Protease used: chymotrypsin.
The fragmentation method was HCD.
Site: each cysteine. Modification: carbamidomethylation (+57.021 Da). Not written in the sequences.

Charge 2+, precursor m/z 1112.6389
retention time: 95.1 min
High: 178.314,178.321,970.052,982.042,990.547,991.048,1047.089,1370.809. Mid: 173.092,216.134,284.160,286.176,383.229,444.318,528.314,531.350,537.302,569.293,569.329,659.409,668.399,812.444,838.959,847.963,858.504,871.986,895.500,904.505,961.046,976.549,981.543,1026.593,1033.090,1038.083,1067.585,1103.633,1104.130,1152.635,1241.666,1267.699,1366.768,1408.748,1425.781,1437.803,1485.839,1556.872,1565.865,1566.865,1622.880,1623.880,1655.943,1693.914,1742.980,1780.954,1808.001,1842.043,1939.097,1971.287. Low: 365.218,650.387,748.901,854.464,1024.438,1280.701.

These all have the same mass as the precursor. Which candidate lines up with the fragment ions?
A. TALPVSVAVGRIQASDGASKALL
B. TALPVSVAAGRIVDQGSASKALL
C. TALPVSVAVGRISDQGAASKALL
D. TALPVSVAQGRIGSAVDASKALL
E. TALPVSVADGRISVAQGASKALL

Answer: E
b and y ions matched: 23 for A, 21 for B, 23 for C, 21 for D and 30 for E.

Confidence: 99%
Annotation:
m/z 444.318: y4+
m/z 531.350: y5+ +S
m/z 659.409: y7+ +GA
m/z 858.504: y9+ +AQ
m/z 1370.809: y14+
m/z 1485.839: y15+ +D
m/z 1556.872: y16+ +A
m/z 1655.943: y17+ +V
m/z 1742.980: y18+ +S
m/z 871.986: y18++
m/z 1842.043: y19+ +V
m/z 1939.097: y20+ +P
m/z 970.052: y20++
m/z 1026.593: y21++ +L
m/z 173.092: b2+ +TA
m/z 286.176: b3+ +L
m/z 383.229: b4+ +P
m/z 569.329: b6+ +VS
m/z 668.399: b7+ +V
m/z 854.464: b9+ +AD
m/z 1067.585: b11+ +GR
m/z 1267.699: b13+ +IS
m/z 1366.768: b14+ +V
m/z 1437.803: b15+ +A
m/z 1565.865: b16+ +Q
m/z 1622.880: b17+ +G
m/z 1693.914: b18+ +A
m/z 1780.954: b19+ +S
m/z 990.547: b21++ +KA
m/z 1047.089: b22++ +L
m/z 961.046: y20-H2O++
m/z 365.218: b4-H2O+
m/z 650.387: b7-H2O+
m/z 838.959: b18-NH3++
m/z 981.543: b21-H2O++
m/z 982.042: b21-NH3++
m/z 1038.083: b22-H2O++
m/z 1103.633: p-H2O++
m/z 1104.130: p-NH3++
m/z 216.134: SK internal
m/z 284.160: PVS internal
m/z 569.293: PVSVAD internal
m/z 991.048: b21++ 13C
m/z 1566.865: b16+ 13C
m/z 1623.880: b17+ 13C